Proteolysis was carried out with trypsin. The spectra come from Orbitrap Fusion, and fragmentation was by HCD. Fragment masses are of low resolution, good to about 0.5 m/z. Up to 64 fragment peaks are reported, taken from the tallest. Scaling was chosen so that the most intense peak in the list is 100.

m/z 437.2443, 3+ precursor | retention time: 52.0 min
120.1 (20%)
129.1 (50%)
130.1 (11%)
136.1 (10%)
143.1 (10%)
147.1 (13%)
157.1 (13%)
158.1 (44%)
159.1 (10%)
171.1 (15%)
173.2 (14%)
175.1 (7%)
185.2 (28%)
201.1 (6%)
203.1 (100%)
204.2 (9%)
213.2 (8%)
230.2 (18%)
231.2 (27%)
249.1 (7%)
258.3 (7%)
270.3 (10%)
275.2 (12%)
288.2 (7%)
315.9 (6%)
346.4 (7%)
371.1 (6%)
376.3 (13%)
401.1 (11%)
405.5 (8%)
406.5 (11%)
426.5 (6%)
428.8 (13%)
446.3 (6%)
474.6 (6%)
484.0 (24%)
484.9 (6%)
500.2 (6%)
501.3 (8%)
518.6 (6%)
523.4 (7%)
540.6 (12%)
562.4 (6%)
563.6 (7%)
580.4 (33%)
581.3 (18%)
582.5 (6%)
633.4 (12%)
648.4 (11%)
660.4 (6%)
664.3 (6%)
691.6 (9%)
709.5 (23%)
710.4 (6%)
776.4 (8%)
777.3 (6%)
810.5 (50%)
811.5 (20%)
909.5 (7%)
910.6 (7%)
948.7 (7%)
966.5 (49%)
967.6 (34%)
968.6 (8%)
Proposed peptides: {"MVIGVTEGFTKK": "confident, 99%"}
Modified residues: none
Theoretical neutral mass: 1308.7112 Da
Precursor error: -0.1 ppm
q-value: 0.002
Peptide ends: one end was not made by the enzyme
Interpreted peaks:
  120.1 immonium F
  129.1 y1-H2O
  147.1 y1
  203.1 a2
  213.2 b2-H2O
  231.2 b2
  275.2 y2
  376.3 y3
  446.3 y8-H2O++
  484.0 y9++
  500.2 b5
  523.4 y4
  540.6 y10++
  562.4 y5-H2O
  580.4 y5
  709.5 y6
  710.4 y6 isotope
  810.5 y7
  811.5 y7 isotope
  909.5 y8
  966.5 y9
  967.6 y9 isotope